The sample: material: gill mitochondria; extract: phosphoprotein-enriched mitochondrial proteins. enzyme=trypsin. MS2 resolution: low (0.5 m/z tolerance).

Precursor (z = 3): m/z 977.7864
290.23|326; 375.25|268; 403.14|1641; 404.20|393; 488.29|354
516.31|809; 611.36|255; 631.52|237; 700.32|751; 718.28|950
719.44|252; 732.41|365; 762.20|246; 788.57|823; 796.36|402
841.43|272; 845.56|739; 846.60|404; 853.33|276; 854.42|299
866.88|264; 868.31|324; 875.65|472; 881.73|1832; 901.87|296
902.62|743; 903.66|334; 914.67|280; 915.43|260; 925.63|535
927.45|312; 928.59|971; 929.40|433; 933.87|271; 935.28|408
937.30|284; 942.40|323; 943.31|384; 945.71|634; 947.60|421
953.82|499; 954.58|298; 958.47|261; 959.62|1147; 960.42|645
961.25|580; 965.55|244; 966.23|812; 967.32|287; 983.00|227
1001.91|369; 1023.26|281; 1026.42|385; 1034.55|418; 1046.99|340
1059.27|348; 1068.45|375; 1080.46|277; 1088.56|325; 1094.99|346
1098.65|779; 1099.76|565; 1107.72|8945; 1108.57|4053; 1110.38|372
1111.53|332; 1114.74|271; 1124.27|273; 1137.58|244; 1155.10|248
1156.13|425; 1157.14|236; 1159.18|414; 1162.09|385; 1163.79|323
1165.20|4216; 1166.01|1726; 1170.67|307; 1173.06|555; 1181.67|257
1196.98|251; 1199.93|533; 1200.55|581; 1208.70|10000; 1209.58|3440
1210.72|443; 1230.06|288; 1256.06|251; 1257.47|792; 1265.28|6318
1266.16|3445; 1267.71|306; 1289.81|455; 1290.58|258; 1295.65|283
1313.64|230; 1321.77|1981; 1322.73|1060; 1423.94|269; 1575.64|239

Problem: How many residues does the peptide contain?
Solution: Peptide length = 26 residues.

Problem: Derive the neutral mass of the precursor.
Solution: M = (m/z − 1.00728) × 3 = 2930.337 Da.

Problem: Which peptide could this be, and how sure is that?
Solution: C[Carbamidomethyl]EILSDPNAQLDLNNAHTAYTQSEAR [confident]

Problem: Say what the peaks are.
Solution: {"b3": 403.14, "b3 isotope": 404.20, "b4": 516.31, "b6": 718.28, "b6 isotope": 719.44, "y14++": 788.57, "y7": 854.42, "y24+++": 881.73, "y17++": 966.23, "y9": 1026.42, "y20++": 1107.72, "y21++": 1165.20, "y22++": 1208.70, "y23++": 1265.28, "y24++": 1321.77, "y14": 1575.64}

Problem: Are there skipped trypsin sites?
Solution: No, none.